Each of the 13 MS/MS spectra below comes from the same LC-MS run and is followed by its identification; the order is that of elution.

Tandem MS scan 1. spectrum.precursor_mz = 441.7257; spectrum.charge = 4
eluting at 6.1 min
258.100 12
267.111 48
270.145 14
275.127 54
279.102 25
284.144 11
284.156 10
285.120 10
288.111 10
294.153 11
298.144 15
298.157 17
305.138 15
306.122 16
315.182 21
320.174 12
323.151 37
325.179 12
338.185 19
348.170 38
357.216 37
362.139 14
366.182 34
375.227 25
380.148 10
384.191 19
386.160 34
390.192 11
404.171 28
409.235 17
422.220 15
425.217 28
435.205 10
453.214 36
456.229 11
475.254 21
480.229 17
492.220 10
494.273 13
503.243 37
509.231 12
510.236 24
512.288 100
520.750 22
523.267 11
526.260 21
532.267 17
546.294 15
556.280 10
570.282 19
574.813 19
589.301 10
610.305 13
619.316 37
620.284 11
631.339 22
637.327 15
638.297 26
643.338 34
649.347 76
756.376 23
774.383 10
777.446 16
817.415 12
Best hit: YDTVHGQWKHHEVK
Assignment confidence: 99%
Modified residues: none
Chemical formula: C80H114N24O22
Precursor mass error: +11.2 ppm
Explained peaks: y4 = 512.288 | y5 = 649.347 | internal HEV-H2O = 348.170 | internal HGQ = 323.151 | y3-H2O = 357.216 | internal HHEV = 503.243 | internal DTVH = 453.214 | internal HHE-H2O = 386.160 | y10++ = 643.338 | internal HEV = 366.182 | internal HHE = 404.171 | b2 = 279.102 | y3 = 375.227 | y5-H2O = 631.339 | y9++ = 574.813 | internal TVH = 338.185 | internal KHHE = 532.267 | y6 = 777.446 | y8++ = 546.294 | internal VHGQ = 422.220 | b3-H2O = 362.139 | y4-H2O = 494.273 | y5++ = 325.179 | internal TVH-H2O = 320.174 | internal HGQW = 509.231 | b3 = 380.148

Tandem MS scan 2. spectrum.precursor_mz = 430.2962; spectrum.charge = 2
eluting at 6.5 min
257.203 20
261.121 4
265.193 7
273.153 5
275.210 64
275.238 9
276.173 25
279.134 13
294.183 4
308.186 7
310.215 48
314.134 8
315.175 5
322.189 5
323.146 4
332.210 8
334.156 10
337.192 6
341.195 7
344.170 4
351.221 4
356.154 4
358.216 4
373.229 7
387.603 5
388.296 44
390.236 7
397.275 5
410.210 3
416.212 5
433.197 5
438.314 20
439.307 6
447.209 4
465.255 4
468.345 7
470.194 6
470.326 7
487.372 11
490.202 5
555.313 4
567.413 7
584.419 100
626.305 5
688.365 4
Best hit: FKPVIKK
Assignment confidence: 90%
Modified residues: none
Chemical formula: C43H74N10O8
Precursor mass error: +10.2 ppm
Explained peaks: y5 = 584.419 | y2 = 275.210 | internal PVI = 310.215 | y3 = 388.296 | b2 = 276.173 | internal KPVI = 438.314 | b3 = 373.229

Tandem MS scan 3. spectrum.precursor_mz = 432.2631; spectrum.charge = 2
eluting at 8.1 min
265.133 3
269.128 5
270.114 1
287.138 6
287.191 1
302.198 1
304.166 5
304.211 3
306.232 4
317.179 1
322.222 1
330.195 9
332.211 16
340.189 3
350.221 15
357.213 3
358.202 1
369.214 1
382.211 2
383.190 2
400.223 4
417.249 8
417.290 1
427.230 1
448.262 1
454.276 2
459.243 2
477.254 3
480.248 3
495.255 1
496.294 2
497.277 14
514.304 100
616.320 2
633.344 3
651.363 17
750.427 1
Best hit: LVHPLER
Assignment confidence: 99%
Modified residues: none
Chemical formula: C39H66N12O10
Precursor mass error: +10.6 ppm
Explained peaks: y4 = 514.304 | y5 = 651.363 | b3-H2O = 332.211 | b3 = 350.221 | y4-NH3 = 497.277 | y3 = 417.249 | y2-NH3 = 287.138 | y2 = 304.166 | y3-NH3 = 400.223 | internal PLE = 340.189 | y5-H2O = 633.344 | y4-H2O = 496.294 | y5-H2O++ = 317.179 | a3 = 322.222 | y6 = 750.427

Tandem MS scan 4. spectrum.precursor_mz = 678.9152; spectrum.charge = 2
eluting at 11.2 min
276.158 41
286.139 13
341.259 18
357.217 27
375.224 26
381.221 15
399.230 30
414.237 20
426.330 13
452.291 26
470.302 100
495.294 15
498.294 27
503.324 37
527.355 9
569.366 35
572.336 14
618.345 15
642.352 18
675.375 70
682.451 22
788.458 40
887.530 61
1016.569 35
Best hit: VIKEVLGDKVEK
Assignment confidence: 99%
Modified residues: none
Chemical formula: C61H109N15O19
Precursor mass error: +9.9 ppm
Explained peaks: b4 = 470.302 | y6 = 675.375 | y8 = 887.530 | y2 = 276.158 | y7 = 788.458 | y4 = 503.324 | y9 = 1016.569 | b5 = 569.366 | internal EVLG = 399.230 | y3-H2O = 357.217 | y3 = 375.224 | b4-H2O = 452.291 | b6 = 682.451 | internal LGDK = 414.237 | b3 = 341.259 | y5 = 618.345

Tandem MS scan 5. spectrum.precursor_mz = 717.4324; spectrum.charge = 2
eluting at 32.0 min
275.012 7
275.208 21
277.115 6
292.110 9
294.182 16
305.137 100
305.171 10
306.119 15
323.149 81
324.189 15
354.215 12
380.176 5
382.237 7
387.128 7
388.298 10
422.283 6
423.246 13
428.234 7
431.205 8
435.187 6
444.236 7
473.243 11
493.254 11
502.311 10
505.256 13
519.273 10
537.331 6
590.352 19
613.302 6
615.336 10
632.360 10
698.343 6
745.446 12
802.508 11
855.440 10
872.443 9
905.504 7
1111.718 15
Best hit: HANPVLLVSDIKK
Assignment confidence: 99%
Modified residues: none
Chemical formula: C65H112N18O18
Precursor mass error: +7.0 ppm
Explained peaks: b3-H2O = 305.137 | b3 = 323.149 | y2 = 275.208 | y5 = 590.352 | b3-NH3 = 306.119 | y10 = 1111.718 | b7 = 745.446 | y7 = 802.508 | b5 = 519.273 | y3 = 388.298 | b6 = 632.360 | b6-NH3 = 615.336

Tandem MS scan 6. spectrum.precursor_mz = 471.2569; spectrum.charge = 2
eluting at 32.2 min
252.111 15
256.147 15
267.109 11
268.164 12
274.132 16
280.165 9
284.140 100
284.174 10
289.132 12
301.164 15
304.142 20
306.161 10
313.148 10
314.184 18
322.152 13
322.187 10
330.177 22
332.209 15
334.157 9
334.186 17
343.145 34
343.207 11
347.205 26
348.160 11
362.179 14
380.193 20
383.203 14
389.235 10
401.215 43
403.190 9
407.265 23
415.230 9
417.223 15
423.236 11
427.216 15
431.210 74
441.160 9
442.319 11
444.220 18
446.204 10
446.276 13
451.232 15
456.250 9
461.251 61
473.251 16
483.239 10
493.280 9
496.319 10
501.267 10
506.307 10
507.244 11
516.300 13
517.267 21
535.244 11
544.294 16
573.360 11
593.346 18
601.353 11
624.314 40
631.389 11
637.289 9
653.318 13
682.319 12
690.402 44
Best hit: NHPWFLK
Assignment confidence: 90%
Modified residues: none
Chemical formula: C47H64N12O9
Precursor mass error: +7.8 ppm
Explained peaks: y5 = 690.402 | y3 = 407.265 | y4 = 593.346 | b2 = 252.111 | b5 = 682.319 | b4 = 535.244

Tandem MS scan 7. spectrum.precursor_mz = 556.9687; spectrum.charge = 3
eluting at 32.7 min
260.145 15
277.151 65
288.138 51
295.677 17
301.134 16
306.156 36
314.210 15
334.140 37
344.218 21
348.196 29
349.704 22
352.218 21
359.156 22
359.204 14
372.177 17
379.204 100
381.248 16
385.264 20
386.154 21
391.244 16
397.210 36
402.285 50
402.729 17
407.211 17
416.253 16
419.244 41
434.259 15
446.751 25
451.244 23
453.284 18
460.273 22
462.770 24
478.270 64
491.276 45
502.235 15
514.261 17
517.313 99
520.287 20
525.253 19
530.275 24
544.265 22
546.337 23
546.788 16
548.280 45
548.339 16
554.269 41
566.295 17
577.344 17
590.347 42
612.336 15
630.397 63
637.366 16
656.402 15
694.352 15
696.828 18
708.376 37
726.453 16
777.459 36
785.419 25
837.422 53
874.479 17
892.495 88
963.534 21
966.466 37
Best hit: VGKPAHLEEMVVTMK
Assignment confidence: 99%
Modified residues: none
Chemical formula: C73H125N19O21S2
Precursor mass error: +6.2 ppm
Explained peaks: y3 = 379.204 | y4 = 478.270 | y7 = 837.422 | b6 = 590.347 | internal PAHL = 419.244 | y8 = 966.466 | y6 = 708.376 | internal PAH = 306.156 | y14++ = 785.419 | b7++ = 352.218 | b5 = 453.284 | b6++ = 295.677 | internal LEE = 372.177 | y5 = 577.344 | b10++ = 546.788 | y2-H2O = 260.145

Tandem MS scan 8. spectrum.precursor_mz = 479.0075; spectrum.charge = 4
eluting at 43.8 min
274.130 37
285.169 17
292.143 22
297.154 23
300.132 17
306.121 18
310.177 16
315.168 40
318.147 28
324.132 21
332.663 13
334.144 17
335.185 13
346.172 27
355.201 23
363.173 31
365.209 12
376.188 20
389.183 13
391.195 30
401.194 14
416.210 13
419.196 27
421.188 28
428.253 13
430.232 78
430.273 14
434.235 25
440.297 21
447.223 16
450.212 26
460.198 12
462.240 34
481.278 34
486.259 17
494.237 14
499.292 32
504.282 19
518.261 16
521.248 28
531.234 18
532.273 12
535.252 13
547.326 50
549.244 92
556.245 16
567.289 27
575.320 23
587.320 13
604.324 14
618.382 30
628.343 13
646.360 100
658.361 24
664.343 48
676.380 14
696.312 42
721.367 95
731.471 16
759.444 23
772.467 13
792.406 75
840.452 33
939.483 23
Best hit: ALAKDFLTNFAGPHGEPK
Assignment confidence: 99%
Modified residues: none
Chemical formula: C88H133N23O25
Precursor mass error: +8.7 ppm
Explained peaks: b6 = 646.360 | y7 = 721.367 | y4 = 430.232 | y8 = 792.406 | y6 = 664.343 | b6-NH3++ = 315.168 | b5-H2O = 481.278 | internal AKDF = 462.240 | b5 = 499.292 | internal PHGE = 421.188 | y5 = 567.289 | y9 = 939.483 | b7 = 759.444 | y3-H2O = 355.201 | internal GPH = 292.143 | internal HGE = 324.132 | internal DFL = 376.188 | internal KDFL = 504.282 | internal HGE-H2O = 306.121 | y10-H2O++ = 518.261 | internal LAKD = 428.253 | b6-H2O = 628.343

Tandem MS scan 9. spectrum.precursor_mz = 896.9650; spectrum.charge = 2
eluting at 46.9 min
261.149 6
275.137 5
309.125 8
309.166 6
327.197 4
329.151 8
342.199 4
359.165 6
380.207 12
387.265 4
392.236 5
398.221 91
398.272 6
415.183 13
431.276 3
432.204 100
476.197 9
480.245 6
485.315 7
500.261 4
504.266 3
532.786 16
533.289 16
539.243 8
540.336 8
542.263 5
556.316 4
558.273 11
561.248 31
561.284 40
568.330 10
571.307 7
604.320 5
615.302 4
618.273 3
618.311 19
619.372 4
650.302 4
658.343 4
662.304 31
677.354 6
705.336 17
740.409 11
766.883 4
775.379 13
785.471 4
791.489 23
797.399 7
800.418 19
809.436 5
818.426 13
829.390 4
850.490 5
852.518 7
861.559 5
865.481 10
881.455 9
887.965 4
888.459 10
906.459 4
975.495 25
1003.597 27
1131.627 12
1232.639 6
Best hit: IFHYGSISLITEPC[+57.0215]R
Assignment confidence: 99%
Modified residues: carbamidomethylation on C14
Chemical formula: C81H125N21O23S
Precursor mass error: +9.8 ppm
Explained peaks: y3 = 432.204 | b3 = 398.221 | b4 = 561.284 | y5 = 662.304 | y4 = 561.248 | y8 = 975.495 | b7-H2O = 800.418 | b5 = 618.311 | b6 = 705.336 | a4 = 533.289 | y6 = 775.379 | b7 = 818.426 | y3-NH3 = 415.183 | b3-H2O = 380.207 | b10 = 1131.627 | y7 = 888.459 | y11 = 1232.639 | y13++ = 766.883 | precursor-H2O++ = 887.965

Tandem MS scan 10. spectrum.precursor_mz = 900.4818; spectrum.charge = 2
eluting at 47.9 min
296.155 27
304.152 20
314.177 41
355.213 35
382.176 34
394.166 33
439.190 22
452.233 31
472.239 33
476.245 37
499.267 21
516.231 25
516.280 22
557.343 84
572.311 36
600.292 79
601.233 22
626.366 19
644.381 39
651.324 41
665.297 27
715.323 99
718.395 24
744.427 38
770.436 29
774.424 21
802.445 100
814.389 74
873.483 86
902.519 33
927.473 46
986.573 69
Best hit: LYWHDVLAGTSPTAIR
Assignment confidence: 90%
Modified residues: none
Chemical formula: C83H126N22O23
Precursor mass error: +6.9 ppm
Explained peaks: y8 = 802.445 | b5 = 715.323 | y9 = 873.483 | y5 = 557.343 | b4 = 600.292 | b6 = 814.389 | y10 = 986.573 | b7 = 927.473 | y6 = 644.381 | y6-H2O = 626.366

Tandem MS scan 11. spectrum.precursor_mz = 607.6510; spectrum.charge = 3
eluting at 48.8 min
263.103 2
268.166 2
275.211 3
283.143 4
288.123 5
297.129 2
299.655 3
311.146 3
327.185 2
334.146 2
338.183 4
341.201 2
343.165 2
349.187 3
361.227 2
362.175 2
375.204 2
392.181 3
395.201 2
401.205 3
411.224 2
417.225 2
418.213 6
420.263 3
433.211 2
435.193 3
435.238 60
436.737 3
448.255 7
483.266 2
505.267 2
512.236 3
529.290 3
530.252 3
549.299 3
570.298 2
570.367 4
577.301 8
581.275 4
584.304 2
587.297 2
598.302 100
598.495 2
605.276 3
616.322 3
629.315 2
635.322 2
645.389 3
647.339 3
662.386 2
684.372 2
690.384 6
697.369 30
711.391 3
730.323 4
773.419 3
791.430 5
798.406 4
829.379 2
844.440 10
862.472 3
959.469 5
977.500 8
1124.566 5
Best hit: GKYVELTADFVYPYR
Assignment confidence: 99%
Modified residues: none
Chemical formula: C87H125N19O24
Precursor mass error: +9.2 ppm
Explained peaks: y4 = 598.302 | y3 = 435.238 | y5 = 697.369 | y6 = 844.440 | b9 = 977.500 | b5 = 577.301 | b4 = 448.255 | y3-NH3 = 418.213 | b6 = 690.384 | y7 = 959.469 | b10 = 1124.566 | b7 = 791.430 | internal TAD = 288.123 | y4-NH3 = 581.275 | y2 = 338.183 | internal TADF = 435.193 | internal LTAD = 401.205 | b8 = 862.472 | a4 = 420.263 | b7-H2O = 773.419 | b3 = 349.187 | y4++ = 299.655 | internal YVE = 392.181 | internal DFV = 362.175 | internal DF = 263.103 | y3-H2O = 417.225 | a6 = 662.386 | internal YVEL = 505.267 | internal ADFV = 433.211

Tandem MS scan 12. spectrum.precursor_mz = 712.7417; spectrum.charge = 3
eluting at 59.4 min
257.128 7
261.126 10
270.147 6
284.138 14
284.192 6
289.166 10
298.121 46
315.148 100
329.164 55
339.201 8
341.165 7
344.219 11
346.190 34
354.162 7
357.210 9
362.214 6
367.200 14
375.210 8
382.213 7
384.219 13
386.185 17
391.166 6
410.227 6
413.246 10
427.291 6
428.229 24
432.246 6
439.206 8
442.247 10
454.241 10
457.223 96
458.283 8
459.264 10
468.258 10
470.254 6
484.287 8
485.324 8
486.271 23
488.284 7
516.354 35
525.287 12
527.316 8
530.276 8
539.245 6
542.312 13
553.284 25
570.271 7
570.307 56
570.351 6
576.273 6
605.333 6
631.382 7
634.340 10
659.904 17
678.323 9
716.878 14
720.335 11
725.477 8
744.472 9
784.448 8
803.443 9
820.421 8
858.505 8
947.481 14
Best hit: AAWQIFTPLLHNIDAGKLK
Assignment confidence: 90%
Modified residues: none
Chemical formula: C101H158N26O25
Precursor mass error: +6.6 ppm
Explained peaks: b4 = 457.223 | b5 = 570.307 | b3 = 329.164 | y5 = 516.354 | b5-NH3 = 553.284 | internal WQI = 428.229 | internal AWQ = 386.185 | y12++ = 659.904 | a5 = 542.312 | internal IFTP = 459.264 | y7 = 744.472 | y8 = 858.505 | y6 = 631.382

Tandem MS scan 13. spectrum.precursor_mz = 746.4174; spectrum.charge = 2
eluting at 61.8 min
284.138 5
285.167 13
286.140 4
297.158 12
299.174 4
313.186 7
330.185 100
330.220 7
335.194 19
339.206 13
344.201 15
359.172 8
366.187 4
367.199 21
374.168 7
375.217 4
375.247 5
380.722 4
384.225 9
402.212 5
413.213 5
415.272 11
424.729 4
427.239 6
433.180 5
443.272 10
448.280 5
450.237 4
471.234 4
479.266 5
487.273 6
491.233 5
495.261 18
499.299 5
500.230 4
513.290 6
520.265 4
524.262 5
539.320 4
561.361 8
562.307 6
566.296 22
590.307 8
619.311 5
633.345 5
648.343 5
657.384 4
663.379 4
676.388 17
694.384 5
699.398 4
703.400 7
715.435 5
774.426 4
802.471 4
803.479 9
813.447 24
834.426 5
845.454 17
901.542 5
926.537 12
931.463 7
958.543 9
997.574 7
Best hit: [-17.0265]-QAALQALHDLITSK
Assignment confidence: 99%
Modified residues: cyclisation to pyroglutamate on the N-terminus
Chemical formula: C66H110N18O21
Precursor mass error: +7.3 ppm
Explained peaks: y7 = 813.447 | b6 = 566.296 | b4 = 367.199 | y3 = 335.194 | b5 = 495.261 | y6 = 676.388 | a4 = 339.206 | y8 = 926.537 | internal AALQ = 384.225 | y5 = 561.361 | b9 = 931.463 | y9 = 997.574 | internal ALQ = 313.186 | y4 = 448.280 | internal LHDL = 479.266

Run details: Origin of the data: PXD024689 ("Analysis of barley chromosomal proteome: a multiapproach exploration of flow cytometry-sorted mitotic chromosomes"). Sample species: Hordeum vulgare. The study characterises the proteome of barley mitotic metaphase chromosomes purified by flow cytometric sorting, testing several nuclease-assisted protein extraction and peptide fractionation protocols. Enrichment of chromosomal proteins was assessed against the original root-tip homogenate and the chromosome-depleted fraction. Formaldehyde-fixed flow-sorted chromosomes were decrosslinked by heat, DNA digested by nuclease, proteins digested with trypsin in-gel or in-solution, peptides fractionated by SCX or reversed-phase microgradient, then nanoLC-MS/MS on a maXis UHR-Q-TOF, top-5 data-dependent CID. Experimental condition: strain: Morex. Protease used: trypsin. Instrument | maXis.